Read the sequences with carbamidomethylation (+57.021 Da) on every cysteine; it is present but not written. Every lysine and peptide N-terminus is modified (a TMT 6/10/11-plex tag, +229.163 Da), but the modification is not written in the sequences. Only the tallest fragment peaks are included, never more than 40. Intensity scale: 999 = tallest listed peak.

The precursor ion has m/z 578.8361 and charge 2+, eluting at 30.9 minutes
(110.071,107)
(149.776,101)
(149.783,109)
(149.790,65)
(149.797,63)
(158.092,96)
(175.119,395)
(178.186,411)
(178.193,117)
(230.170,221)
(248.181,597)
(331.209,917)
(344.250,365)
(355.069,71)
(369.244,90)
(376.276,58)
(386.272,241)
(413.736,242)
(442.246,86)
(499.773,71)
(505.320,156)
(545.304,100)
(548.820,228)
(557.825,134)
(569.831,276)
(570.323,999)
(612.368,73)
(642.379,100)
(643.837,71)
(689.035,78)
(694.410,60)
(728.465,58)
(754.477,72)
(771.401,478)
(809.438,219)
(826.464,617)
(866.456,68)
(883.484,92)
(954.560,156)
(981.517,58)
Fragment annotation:
mz,ion
175.119,y1
331.209,y3
545.304,y5
771.401,y7
386.272,b1
612.368,b3
826.464,b5
413.736,b5++
883.484,b6
442.246,b6++
158.092,y1-NH3
694.410,b4-NH3
809.438,b5-NH3
866.456,b6-NH3
569.831,precursor-H2O++
570.323,precursor-NH3++
230.170,cleaved tag
Proposed sequence: RPEVDGVR
Probability: 95%
Modified residues: only the fixed ones
Mass error: +1.2 ppm
Share of listed intensity explained: 61%
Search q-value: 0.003
Protein: Putative hydrolase DDAH2 (DDAH2, O95865)
Protein positions: 97-104
Organism: Homo sapiens
Precursor neutral mass: 1155.658 Da

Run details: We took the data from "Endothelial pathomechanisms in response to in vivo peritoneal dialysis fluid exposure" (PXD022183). The sample comes from Homo sapiens. The study examines how exposure to conventional glucose-based peritoneal dialysis fluid changes the proteome of peritoneal vascular endothelium. Omental arterioles were micro-dissected from biopsies of children on peritoneal dialysis and of age-matched controls with normal renal function, then compared by TMT multiplexed proteomics; a parallel in vitro endothelial cell model tested dialysis fluid with and without alanyl-glutamine. The proteins underwent trypsin digestion. Instrument = Q Exactive; fragmentation = HCD.